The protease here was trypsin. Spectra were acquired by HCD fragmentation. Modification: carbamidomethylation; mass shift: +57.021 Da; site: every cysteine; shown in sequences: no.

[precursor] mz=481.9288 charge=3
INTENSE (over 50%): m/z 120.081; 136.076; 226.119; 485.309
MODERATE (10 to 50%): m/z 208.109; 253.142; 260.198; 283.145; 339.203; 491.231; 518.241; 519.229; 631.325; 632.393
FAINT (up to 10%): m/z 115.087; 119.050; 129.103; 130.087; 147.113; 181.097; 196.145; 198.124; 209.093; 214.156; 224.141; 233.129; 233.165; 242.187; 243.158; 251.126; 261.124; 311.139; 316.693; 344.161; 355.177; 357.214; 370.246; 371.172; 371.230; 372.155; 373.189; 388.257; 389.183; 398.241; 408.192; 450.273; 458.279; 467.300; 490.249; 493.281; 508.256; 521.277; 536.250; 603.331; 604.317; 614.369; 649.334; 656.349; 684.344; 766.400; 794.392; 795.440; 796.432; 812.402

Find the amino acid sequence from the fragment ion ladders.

For the precursor at m/z 481.9288 in charge state 3+, the neutral mass is 1442.765 Da.

y series, C-terminal residue first, counted from water plus a proton (19.018):
y1 147.113: +128.095 = K
y2 260.198: +113.085 = L/I
y3 388.257: +128.059 = Q
y4 485.309: +97.052 = P
y6 795.440: +310.131 = a gap that could be F + Y
Last y ion to whole peptide (MH+): 648.33 = an unassigned stretch

b series, read from the N-terminus, starting from a proton (1.007):
b2 226.119: +225.112 = a gap that could be P + Q
b3 389.183: +163.064 = Y
b4 536.250: +147.067 = F
b5 649.334: +113.084 = L/I
b6 812.402: +163.068 = Y

The complement of y 485.309 lies 147.07 from b 812.402: F

From these steps alone: <gap 225.112>YFLYFPQLK. Mass does not tell L from I, so L stands for either.

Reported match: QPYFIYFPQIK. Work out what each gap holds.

225.112 = QP (calculated 225.111)
Calculated mass 1442.760 Da; observed 1442.765 Da.

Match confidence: high, 99%
Interpreted peaks:
mz,ion
120.081,immonium F
129.103,y1-H2O
130.087,y1-NH3
136.076,immonium Y
147.113,y1
198.124,a2
208.109,b2-H2O
209.093,b2-NH3
226.119,b2
233.129,internal PY-CO
242.187,y2-H2O
243.158,y4^2+
260.198,y2
261.124,internal PY
283.145,internal YF-CO
311.139,internal YF
316.693,y5^2+
339.203,internal PQI
370.246,y3-H2O
371.172,b3-H2O
371.230,y3-NH3
372.155,b3-NH3
373.189,internal FPQ
388.257,y3
389.183,b3
408.192,internal PYF
467.300,y4-H2O
485.309,y4
508.256,a4
518.241,b4-H2O
519.229,b4-NH3
521.277,internal PYFI
536.250,b4
631.325,b5-H2O
649.334,b5
684.344,internal PYFIY
794.392,b6-H2O
795.440,y6
812.402,b6